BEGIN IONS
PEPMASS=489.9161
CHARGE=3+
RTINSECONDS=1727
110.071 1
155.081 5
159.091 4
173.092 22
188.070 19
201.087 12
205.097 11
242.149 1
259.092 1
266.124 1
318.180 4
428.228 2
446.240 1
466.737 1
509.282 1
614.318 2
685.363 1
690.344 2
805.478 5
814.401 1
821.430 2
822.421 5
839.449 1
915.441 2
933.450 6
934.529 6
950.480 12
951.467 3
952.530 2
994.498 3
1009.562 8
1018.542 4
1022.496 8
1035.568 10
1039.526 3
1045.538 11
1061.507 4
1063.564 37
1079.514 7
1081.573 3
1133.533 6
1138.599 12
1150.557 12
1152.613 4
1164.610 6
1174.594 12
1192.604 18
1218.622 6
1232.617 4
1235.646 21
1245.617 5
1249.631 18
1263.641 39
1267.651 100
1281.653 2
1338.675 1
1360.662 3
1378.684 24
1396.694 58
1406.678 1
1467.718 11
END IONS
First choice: AEEEARKAHQLW
Est. probability: 98%
Elemental formula: C64H98N20O20
Monoisotopic mass: 1466.7266 Da
Share of listed intensity explained: 62%
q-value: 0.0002
Source protein: MICOS complex subunit MIC60 (IMMT, Q16891)
Position in protein: 559-570
Species: Homo sapiens
Precursor neutral mass: 1466.726 Da
Fragment matches:
immonium H	110.071
immonium W	159.091
a2	173.092
b2	201.087
y1	205.097
int. QL	242.149
int. EE	259.092
int. HQ	266.124
y2	318.180
y3-H2O	428.228
y3	446.240
y11-NH3(2+)	690.344
b7	814.401
a9	994.498
y8	1009.562
b9	1022.496
b10-NH3	1133.533
y9	1138.599
b10	1150.557
a11	1235.646
y10-H2O	1249.631
b11	1263.641
y10	1267.651
y11-H2O	1378.684
y11	1396.694

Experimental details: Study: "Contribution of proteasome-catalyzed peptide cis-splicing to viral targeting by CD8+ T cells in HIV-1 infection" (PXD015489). Species of origin: Homo sapiens. Prep note: protease digestion skipped. Mass spectrometer: Orbitrap Fusion Lumos.